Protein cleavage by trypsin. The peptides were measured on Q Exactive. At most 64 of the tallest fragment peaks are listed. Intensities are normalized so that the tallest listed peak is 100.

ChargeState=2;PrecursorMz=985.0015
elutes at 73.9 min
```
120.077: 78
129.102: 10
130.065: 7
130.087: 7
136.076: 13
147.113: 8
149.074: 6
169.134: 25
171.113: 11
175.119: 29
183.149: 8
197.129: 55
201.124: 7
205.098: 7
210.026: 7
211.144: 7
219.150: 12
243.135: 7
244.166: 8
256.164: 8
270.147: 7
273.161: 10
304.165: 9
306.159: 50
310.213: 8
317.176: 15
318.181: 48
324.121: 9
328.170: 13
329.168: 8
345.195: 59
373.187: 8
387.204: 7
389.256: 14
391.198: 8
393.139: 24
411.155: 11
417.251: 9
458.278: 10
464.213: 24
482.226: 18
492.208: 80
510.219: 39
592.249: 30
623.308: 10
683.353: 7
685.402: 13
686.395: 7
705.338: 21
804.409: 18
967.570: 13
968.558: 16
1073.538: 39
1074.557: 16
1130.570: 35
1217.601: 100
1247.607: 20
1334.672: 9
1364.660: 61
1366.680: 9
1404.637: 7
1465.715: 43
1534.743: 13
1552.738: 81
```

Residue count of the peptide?
It has 19 residues.

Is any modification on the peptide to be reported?
No.

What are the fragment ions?
175.119 (y1 +R), 306.159 (y2 +M), 592.249 (y5 +GND), 705.338 (y6 +I), 804.409 (y7 +V), 1073.538 (y10 +PTA), 1130.570 (y11 +G), 1217.601 (y12 +S), 1364.660 (y13 +F), 1465.715 (y14 +T), 1552.738 (y15 +S), 171.113 (b2 +IG), 318.181 (b3 +F), 417.251 (b4 +V), 1534.743 (y15-H2O), 389.256 (a4), 205.098 (internal-GF), 270.147 (internal-PTA), 304.165 (internal-GFV), 391.198 (internal-GFVS)

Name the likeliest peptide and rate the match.
IGFVSTFSGPTAVIGNDMR
Estimated confidence: very strong, 99%

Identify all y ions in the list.
y1, y2, y5, y6, y7, y10, y11, y12, y13, y14 and y15.

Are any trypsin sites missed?
Zero.

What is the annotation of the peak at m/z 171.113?
You are looking at b2 at m/z 171.113, which corresponds to the first 2 residues (IG), charge 1+.

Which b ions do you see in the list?
b2, b3 and b4.